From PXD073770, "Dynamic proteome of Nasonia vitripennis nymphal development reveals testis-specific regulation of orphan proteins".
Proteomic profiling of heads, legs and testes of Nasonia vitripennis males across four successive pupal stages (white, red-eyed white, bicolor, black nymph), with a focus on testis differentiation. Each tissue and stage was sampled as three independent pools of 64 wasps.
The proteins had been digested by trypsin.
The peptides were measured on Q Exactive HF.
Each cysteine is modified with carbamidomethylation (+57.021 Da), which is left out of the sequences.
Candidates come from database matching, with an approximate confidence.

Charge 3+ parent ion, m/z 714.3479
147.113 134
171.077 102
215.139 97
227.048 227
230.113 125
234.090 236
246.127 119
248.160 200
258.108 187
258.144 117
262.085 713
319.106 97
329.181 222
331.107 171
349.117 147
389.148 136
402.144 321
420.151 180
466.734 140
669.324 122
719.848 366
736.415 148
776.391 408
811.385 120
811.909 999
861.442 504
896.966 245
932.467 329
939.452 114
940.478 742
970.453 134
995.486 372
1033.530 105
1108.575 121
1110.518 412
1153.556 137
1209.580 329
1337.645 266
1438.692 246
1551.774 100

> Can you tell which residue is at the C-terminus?
Lysine, i.e. K.

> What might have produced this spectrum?
#1 TCSAVALTQVDSGDRANFTK, 0.99

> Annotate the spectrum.
147.113: y1 | 215.139: LT internal | 230.113: TQ internal | 234.090: a2 | 248.160: y2 | 258.144: SAV internal | 262.085: b2 | 319.106: CSA internal | 329.181: TQV internal | 331.107: b3-H2O | 349.117: b3 | 402.144: b4-H2O | 420.151: b4 | 669.324: y12^2 | 719.848: y13^2 | 736.415: y6 | 776.391: y14^2 | 811.909: y15^2 | 861.442: y16^2 | 896.966: y17^2 | 940.478: y18^2 | 995.486: y9 | 1110.518: y10 | 1209.580: y11 | 1337.645: y12 | 1438.692: y13 | 1551.774: y14

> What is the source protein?
60S ribosomal protein L7a (A0A7M6UVP5), residues 200 to 219.

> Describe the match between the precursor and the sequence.
The theoretical m/z is 714.3479, which gives an error of 0.0 ppm.

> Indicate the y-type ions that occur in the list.
y1, y2, y6, y9, y10, y11, y12, y13, y14, y15, y16, y17 and y18.